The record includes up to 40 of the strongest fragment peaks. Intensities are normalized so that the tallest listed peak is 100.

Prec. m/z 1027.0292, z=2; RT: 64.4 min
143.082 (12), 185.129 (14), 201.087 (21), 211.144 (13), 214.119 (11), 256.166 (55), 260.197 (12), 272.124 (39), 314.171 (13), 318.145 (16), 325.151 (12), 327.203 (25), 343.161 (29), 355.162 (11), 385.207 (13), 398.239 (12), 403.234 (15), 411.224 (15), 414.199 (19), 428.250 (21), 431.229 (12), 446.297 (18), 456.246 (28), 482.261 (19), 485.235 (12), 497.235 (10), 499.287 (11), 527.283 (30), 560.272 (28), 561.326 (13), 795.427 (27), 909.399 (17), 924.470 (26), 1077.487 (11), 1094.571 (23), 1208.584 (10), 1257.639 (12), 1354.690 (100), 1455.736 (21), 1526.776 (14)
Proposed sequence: AALAEAATPYGIESFDSVLK - 0.99
Calculated monoisotopic mass: 2052.0415 Da
Matched intensity: 77%
Bonds covered: 14 of 19
Measured neutral mass: 2052.044 Da
Residues the ladder does not order: G11-I12, S14-F15, S17-V18, L19-K20
Fragment ions: 143.082 b2 | 185.129 internal-AL | 201.087 internal-AE | 256.166 b3 | 260.197 y2 | 272.124 internal-AEA | 314.171 internal-LAE | 318.145 internal-PYG | 327.203 b4 | 343.161 internal-AEAA | 385.207 internal-ALAE | 428.250 a5 | 431.229 internal-PYGI | 446.297 y4 | 456.246 b5 | 499.287 a6 | 527.283 b6 | 560.272 internal-PYGIE | 561.326 y5 | 795.427 y7 | 924.470 y8 | 1094.571 y10 | 1257.639 y11 | 1354.690 y12 | 1455.736 y13 | 1526.776 y14

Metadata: The sample comes from Homo sapiens. Sample details: clinical group: histologically normal; time: adult; material: monocytes; extract: basic reversed-phase peptide fractionation; method: basic reversed-phase fractionation, LTQ Orbitrap Elite; fraction: 26. MS/MS fragmentation: HCD.